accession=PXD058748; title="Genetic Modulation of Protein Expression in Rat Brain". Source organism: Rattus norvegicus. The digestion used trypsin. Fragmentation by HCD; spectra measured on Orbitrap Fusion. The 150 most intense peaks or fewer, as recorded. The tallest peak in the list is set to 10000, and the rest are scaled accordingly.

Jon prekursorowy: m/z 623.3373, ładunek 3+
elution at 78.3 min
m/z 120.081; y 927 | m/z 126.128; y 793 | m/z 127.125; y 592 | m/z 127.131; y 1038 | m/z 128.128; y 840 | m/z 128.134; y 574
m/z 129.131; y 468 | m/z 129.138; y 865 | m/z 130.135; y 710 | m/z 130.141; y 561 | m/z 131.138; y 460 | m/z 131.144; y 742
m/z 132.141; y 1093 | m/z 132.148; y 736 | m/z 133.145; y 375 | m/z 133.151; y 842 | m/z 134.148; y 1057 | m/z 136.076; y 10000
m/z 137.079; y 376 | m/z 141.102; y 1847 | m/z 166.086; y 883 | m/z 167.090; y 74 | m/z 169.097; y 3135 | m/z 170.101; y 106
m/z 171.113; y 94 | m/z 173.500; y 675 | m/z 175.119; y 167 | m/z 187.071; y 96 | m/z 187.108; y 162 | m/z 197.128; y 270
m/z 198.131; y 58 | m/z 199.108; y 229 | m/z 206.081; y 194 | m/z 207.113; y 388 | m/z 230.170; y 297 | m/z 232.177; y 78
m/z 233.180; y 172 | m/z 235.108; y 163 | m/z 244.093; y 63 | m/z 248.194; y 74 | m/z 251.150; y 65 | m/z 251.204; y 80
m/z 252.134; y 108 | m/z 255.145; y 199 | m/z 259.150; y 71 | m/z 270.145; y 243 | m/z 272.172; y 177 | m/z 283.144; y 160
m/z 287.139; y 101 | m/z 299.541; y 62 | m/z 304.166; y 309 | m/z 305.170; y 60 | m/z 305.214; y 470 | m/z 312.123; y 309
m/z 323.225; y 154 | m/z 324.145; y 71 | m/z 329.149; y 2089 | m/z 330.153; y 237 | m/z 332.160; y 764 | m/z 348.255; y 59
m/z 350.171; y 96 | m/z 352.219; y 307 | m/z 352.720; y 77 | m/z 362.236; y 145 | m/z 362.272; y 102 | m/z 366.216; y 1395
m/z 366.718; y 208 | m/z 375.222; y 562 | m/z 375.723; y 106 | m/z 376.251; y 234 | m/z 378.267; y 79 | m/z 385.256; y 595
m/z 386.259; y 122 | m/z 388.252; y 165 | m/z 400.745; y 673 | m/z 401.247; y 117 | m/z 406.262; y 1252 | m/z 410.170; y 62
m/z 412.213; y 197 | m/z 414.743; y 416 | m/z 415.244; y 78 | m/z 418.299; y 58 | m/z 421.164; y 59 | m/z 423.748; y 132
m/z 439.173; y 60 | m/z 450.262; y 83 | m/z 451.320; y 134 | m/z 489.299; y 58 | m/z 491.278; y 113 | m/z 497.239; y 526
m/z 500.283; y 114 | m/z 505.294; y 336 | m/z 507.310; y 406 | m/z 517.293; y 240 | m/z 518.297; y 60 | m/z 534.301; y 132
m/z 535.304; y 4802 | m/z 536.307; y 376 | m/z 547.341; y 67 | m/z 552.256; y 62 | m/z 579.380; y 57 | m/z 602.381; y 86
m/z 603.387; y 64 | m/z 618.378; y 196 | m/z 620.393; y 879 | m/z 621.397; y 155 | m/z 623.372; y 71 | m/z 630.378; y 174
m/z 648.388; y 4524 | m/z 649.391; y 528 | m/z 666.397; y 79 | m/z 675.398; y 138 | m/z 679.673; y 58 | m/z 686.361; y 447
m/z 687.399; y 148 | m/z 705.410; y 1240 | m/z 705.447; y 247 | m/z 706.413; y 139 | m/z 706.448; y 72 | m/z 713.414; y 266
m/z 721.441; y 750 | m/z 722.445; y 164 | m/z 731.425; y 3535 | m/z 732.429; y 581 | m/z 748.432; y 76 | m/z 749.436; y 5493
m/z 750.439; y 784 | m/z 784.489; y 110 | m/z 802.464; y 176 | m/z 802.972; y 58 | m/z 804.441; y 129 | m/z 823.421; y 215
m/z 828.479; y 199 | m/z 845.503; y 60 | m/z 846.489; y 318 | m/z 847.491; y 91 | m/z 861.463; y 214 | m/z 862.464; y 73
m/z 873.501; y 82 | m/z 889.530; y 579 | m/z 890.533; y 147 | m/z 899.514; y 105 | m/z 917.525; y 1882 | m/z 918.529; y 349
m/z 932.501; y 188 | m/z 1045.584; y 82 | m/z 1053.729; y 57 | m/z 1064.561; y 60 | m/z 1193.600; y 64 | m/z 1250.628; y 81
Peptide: [+304.2071]-AELGEGALHWDLPR
Estimated confidence: fairly high, 90%
Mods: a TMTpro tag on the N-terminus
Elemental formula: C78[13C]7H131N21[15N]2O24
Calculated monoisotopic mass: 1866.9913 Da
Mass error: -0.7 ppm
Intensity explained: 21%
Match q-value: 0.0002
Taxon: Rattus norvegicus
Measured neutral mass: 1866.990 Da
Marked peaks: tag reporter (132.141), tag reporter (134.148), tag reporter (127.131), tag reporter (129.138), tag reporter (133.151), tag reporter (128.128), tag reporter (126.128), tag reporter (131.144), tag reporter (132.148), tag reporter (130.135), y3 (385.256), tag reporter (127.125), tag reporter (128.134), tag reporter (130.141), cleaved tag (305.214), tag reporter (129.131), tag reporter (131.138), y5 (686.361), tag reporter (133.145), b2 (505.294), b1 (376.251), y6 (823.421), b6 (861.463), y2-NH3 (255.145), y6++ (412.213), b3 (618.378), b7 (932.501), y2 (272.172), y1 (175.119), b4 (675.398), b5 (804.441), y3 isotope (386.259), y4 (500.283), b8 (1045.584), y11 (1250.628), b6 isotope (862.464), y10 (1193.600), y9 (1064.561), a1 (348.255)